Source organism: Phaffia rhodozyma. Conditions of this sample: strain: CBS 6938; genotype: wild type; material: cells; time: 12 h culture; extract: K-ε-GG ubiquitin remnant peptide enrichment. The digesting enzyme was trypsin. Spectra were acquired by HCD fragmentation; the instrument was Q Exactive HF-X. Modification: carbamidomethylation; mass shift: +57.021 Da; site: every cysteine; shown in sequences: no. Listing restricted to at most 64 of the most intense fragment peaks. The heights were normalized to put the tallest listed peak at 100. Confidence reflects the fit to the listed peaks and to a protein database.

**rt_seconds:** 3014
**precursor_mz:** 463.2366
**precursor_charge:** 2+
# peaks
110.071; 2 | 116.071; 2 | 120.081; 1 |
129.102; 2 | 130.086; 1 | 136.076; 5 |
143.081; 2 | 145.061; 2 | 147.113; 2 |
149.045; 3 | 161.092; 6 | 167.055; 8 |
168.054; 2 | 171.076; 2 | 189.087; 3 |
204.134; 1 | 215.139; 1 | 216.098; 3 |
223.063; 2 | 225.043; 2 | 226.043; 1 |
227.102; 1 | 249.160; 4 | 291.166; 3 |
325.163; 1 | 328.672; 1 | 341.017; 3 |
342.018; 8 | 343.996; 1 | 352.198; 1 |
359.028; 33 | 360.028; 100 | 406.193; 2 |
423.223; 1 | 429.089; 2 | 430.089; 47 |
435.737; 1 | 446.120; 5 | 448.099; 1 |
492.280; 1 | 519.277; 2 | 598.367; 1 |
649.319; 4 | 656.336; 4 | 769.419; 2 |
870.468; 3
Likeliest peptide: LYPEFEK [fairly high]
Molecular formula: C45H64N8O13
Error: -0.7 ppm
Share of listed intensity explained: 8%
Protein match: Cysteine peroxiredoxin (A0A0F7SJU4)
Observed mass: 924.459 Da
Assignments:
120.081: Imm-F
129.102: y1-H2O
130.086: y1-NH3
136.076: Imm-Y
147.113: y1
249.160: a2
325.163: y5++
406.193: y3-NH3
423.223: y3
649.319: y5
Probable second peptide in the scan: TSSGALTLHLDSGK [z=3] - b2 189.087, y2 204.134, y3 291.166, y5 519.277, y6 656.336, y7 769.419, y8 870.468